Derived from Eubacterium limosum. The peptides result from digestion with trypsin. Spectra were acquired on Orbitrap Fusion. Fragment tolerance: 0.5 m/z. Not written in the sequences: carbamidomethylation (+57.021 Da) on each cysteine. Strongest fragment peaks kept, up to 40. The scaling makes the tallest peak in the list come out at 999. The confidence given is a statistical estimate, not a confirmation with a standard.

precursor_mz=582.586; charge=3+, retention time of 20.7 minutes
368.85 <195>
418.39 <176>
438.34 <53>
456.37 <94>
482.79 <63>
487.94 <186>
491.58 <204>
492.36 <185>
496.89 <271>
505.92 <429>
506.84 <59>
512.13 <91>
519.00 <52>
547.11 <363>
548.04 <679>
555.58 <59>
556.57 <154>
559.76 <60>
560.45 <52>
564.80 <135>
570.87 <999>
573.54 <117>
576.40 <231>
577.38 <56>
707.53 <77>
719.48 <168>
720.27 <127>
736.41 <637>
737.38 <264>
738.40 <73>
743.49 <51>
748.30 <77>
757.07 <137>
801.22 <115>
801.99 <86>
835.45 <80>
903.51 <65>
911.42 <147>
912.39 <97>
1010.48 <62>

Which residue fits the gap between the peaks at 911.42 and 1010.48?
The gap is 99.06, which matches valine (V), residue mass 99.07.

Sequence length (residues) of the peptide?
Length: 15 residues.

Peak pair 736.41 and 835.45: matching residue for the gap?
The gap comes to 99.04. The residue that fits is valine (V), residue mass 99.07.

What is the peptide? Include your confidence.
1) GSTSHYDYVCNEVSK, 99%

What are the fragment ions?
368.85 y6++, 418.39 y7++, 456.37 b8++, 496.89 b9-H2O++, 505.92 b9++, 576.40 y5, 577.38 y5 13C, 736.41 y6, 737.38 y6 13C, 748.30 b7, 757.07 b13++, 801.22 y13++, 835.45 y7, 911.42 b8, 912.39 b8 13C, 1010.48 b9

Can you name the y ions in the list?
y5, y6, y7 and y13.